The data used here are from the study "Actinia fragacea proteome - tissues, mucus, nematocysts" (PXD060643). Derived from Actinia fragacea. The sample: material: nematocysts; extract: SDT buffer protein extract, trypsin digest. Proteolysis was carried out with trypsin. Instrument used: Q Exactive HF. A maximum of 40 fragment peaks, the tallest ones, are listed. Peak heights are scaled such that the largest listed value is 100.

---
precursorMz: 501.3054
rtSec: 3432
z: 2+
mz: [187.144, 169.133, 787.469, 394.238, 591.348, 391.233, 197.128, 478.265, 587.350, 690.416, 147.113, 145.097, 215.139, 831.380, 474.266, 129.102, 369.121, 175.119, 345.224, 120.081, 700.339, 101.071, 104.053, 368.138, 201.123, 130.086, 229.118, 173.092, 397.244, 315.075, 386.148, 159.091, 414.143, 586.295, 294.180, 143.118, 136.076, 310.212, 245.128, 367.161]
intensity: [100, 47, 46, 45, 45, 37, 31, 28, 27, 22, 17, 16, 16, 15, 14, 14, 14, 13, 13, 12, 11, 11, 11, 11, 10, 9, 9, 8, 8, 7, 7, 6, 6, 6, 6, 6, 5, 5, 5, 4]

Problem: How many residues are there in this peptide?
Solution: Peptide length = 9 residues.

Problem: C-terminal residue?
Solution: Lysine [K].

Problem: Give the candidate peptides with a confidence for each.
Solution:
1. TLPVISPFK [secure, 99%]

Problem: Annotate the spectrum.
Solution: 120.081 F immonium | 129.102 y1-H2O | 130.086 y1-NH3 | 147.113 y1 | 187.144 a2 | 197.128 b2-H2O | 201.123 int. IS | 215.139 b2 | 245.128 int. PF | 294.180 y2 | 310.212 int. LPV | 391.233 y3 | 394.238 y7^2 | 397.244 int. PVIS | 478.265 y4 | 591.348 y5 | 690.416 y6 | 787.469 y7

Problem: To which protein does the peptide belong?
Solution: Uncharacterized protein LOC116305325 (LOC116305325, A0A6P8IVQ3, Actinia tenebrosa), residues 204 to 212.